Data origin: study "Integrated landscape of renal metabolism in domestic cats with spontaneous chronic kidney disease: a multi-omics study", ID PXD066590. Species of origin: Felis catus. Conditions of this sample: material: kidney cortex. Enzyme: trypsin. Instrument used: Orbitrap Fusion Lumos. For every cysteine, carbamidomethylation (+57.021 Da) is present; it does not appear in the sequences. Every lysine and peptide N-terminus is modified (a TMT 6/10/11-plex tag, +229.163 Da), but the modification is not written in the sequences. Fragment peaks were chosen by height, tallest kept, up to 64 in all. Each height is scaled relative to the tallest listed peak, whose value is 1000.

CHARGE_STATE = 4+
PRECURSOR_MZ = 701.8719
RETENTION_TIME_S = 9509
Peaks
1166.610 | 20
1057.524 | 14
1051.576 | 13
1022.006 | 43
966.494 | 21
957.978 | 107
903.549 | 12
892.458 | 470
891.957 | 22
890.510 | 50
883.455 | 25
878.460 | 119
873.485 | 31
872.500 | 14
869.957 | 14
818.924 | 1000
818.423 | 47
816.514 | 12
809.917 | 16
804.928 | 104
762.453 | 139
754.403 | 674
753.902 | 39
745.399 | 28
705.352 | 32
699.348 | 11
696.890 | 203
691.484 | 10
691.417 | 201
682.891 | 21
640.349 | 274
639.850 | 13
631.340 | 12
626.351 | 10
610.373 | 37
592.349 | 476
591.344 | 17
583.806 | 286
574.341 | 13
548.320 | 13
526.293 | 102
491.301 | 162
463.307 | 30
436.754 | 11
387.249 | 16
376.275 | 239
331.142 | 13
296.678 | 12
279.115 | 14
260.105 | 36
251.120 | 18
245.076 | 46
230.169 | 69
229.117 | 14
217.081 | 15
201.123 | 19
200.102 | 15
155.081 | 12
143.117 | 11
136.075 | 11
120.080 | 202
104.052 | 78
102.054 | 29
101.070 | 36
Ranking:
1. GKEYDDLLDEFMQAVTDK (99%)
Modified residues: only the fixed ones | Protein: Malic enzyme (ME3, A0ABI7YKI8) | Protein's organism: Felis catus
Explained peaks: Q immonium = 101.070, E immonium = 102.054, M immonium = 104.052, F immonium = 120.080, Y immonium = 136.075, int(QA) = 200.102, int(VT) = 201.123, int(TD) = 217.081, int(DL) = 229.117, cleaved tag = 230.169, int(DE) = 245.076, int(FM-CO) = 251.120, int(MQ) = 260.105, int(FM) = 279.115, y3^2 = 296.678, int(MQA) = 331.142, y1 = 376.275, b3^2 = 387.249, y6-H2O^2 = 436.754, y2 = 491.301, b5^2 = 526.293, y3-H2O = 574.341, b6^2 = 583.806, y3 = 592.349, b7-H2O^2 = 631.340, b7^2 = 640.349, y4 = 691.417, b8^2 = 696.890, b9-H2O^2 = 745.399, b9^2 = 754.403, y5 = 762.453, b10-H2O^2 = 809.917, b10^2 = 818.924, y6-H2O = 872.500, y6-NH3 = 873.485, b11-H2O^2 = 883.455, y6 = 890.510, b11^2 = 892.458, b12^2 = 957.978, b13^2 = 1022.006, b5 = 1051.576, b14^2 = 1057.524, b6 = 1166.610